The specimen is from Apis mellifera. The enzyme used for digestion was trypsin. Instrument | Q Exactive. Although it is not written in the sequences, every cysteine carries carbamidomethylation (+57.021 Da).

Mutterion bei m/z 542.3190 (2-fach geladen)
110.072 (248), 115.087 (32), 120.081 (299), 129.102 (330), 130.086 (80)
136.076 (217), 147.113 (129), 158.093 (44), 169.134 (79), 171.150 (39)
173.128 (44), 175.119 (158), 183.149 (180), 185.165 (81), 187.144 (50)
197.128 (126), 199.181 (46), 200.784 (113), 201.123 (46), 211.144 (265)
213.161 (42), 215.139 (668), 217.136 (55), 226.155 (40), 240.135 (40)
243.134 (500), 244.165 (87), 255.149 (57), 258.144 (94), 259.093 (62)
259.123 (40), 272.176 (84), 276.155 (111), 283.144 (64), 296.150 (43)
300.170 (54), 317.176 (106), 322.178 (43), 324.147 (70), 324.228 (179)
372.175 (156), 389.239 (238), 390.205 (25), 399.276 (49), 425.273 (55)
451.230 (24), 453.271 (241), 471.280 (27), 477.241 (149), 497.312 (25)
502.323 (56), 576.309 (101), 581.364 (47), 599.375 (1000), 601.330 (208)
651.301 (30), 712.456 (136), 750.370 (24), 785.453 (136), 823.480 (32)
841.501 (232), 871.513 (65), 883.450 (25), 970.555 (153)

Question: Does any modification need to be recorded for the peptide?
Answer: Negative.

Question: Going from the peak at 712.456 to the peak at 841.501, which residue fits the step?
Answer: Gap: 129.045 | Match: glutamate (E) | Residue mass: 129.043

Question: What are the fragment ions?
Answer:
599.38	y5
215.14	a2
243.13	b2
129.10	y1-H2O
211.14	internal IP
453.27	internal EIPL
389.24	y3
841.50	y7
183.15	internal IP-CO
324.23	internal IPL
372.18	b3
712.46	y6
147.11	y1
276.16	y2
258.14	y2-H2O
130.09	y1-NH3
259.09	internal EE
502.32	y4
581.36	y5-H2O

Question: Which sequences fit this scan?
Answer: LEEIPLLEK
Certainty: near certain
Close rivals: none close

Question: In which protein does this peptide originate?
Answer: Eukaryotic translation initiation factor 3 subunit A (414004, A0A7M7TFJ6), residues 704 to 712.

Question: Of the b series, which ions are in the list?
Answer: b2 and b3.

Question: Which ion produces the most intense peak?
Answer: m/z 599.375 is labelled y5, which refers to the last 5 residues (PLLEK), charge 1+.